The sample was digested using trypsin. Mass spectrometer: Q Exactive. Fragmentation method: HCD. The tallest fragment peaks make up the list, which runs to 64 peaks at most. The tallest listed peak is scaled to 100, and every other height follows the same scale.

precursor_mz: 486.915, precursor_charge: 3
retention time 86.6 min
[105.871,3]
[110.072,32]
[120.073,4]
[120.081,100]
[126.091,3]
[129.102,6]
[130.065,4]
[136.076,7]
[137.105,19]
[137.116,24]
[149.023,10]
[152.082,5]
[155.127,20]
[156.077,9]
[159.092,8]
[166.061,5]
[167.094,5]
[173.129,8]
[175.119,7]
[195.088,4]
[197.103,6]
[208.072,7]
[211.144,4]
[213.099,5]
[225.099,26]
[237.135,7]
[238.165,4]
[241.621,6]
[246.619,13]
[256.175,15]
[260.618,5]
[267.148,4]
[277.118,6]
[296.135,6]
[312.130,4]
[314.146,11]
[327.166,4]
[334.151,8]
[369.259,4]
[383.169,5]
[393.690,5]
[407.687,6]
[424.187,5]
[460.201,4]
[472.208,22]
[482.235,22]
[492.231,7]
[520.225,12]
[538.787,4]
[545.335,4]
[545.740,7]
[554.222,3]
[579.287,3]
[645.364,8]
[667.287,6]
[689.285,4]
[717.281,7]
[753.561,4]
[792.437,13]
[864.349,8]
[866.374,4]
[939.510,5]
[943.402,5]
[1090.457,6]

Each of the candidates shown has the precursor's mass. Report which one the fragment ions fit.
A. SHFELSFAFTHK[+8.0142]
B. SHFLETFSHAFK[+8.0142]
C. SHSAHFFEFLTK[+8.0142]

C, SHSAHFFEFLTK[+8.0142].

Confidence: high
What each peak is: y1 +K[+8.0142] (155.127) | y2 +T (256.175) | y3 +L (369.259) | y5 +EF (645.364) | y6 +F (792.437) | y7 +F (939.510) | y8^2+ +H (538.787) | b2 +SH (225.099) | b3 +S (312.130) | b4 +A (383.169) | b5 +H (520.225) | b5^2+ (260.618) | b6 +F (667.287) | b6^2+ (334.151) | b7^2+ +F (407.687) | b8 +E (943.402) | b8^2+ (472.208) | b9 +F (1090.457) | b9^2+ (545.740) | y1-H2O (137.116) | y2-H2O (238.165) | a2 (197.103) | a5 (492.231) | internal FE (277.118) | internal HSA (296.135) | internal FFE (424.187) | imm H (110.072) | imm F (120.081)